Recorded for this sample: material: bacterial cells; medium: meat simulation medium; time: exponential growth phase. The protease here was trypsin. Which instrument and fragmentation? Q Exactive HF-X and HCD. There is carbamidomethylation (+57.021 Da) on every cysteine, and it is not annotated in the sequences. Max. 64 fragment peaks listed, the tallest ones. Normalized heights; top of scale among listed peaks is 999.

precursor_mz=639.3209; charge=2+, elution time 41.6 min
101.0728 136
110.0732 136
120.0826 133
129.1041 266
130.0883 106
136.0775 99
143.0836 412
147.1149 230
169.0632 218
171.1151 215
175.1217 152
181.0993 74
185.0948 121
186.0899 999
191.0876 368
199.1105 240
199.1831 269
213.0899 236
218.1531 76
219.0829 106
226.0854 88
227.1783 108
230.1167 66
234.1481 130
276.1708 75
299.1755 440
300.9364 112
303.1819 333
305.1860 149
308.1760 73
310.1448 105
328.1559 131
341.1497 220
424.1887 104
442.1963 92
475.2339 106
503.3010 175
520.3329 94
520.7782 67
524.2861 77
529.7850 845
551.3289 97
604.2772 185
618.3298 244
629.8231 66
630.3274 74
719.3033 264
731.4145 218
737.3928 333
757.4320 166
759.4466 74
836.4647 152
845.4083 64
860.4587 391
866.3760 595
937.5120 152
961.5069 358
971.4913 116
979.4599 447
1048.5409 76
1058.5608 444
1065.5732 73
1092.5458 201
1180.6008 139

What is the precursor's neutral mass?
That works out to 1276.627 Da: (m/z − 1.00728) × 2.

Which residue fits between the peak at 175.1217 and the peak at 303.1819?
The residue matching the gap of 128.0602 is glutamine (Q), residue mass 128.0586.

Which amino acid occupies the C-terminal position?
R, arginine.

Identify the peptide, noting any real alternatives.
GQILFDEGDQR - 0.99

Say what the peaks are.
{"175.1217": "y1 +R", "303.1819": "y2 +Q", "475.2339": "y4 +GD", "604.2772": "y5 +E", "719.3033": "y6 +D", "866.3760": "y7 +F", "979.4599": "y8 +L", "1092.5458": "y9 +I", "186.0899": "b2 +GQ", "299.1755": "b3 +I", "169.0632": "b2-NH3", "101.0728": "imm Q", "120.0826": "imm F"}

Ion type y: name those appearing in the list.
y1, y2, y4, y5, y6, y7, y8 and y9.

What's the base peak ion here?
That's b2 at m/z 186.0899, in other words the first 2 residues (GQ), charge 1+.